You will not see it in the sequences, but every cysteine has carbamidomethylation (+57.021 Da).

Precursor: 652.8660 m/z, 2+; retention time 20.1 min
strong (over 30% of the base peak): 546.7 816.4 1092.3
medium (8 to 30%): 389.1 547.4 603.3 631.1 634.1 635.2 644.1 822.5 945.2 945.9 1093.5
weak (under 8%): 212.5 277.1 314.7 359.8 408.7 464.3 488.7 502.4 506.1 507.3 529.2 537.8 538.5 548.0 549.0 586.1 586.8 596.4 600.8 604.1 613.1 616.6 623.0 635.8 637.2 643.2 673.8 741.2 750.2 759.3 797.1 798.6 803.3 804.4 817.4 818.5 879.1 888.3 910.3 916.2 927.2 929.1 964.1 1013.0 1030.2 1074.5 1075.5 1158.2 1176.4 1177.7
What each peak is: 389.1 (y3 +NKK) | 502.4 (y4 +I) | 631.1 (y5 +E) | 759.3 (y6 +Q) | 816.4 (y7 +G) | 408.7 (y7++) | 945.2 (y8 +E) | 1092.3 (y9 +F) | 546.7 (y9++) | 603.3 (y10++ +I) | 803.3 (b7) | 1074.5 (y9-H2O) | 804.4 (b7 iso1) | 817.4 (y7 iso1)
First choice: VIFEGQEINKK [0.99]
Mods: none; Elemental formula: C59H97N15O18; Explained intensity: 55%; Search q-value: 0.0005; Species: Trichococcus patagoniensis; Precursor neutral mass: 1303.717 Da

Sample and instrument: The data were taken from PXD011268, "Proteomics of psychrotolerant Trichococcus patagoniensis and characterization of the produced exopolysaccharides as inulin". Source organism: Trichococcus patagoniensis. The sample: strain: DSM 18806T; material: cells; treatment: growth at 30 °C; extract: French press lysate, in-gel tryptic digest; fraction: gel slice c. Protein digestion was performed with trypsin. Instrument used: LTQ Orbitrap. Fragmentation used: CID. Fragments were measured at unit resolution, so match them within 0.5 m/z.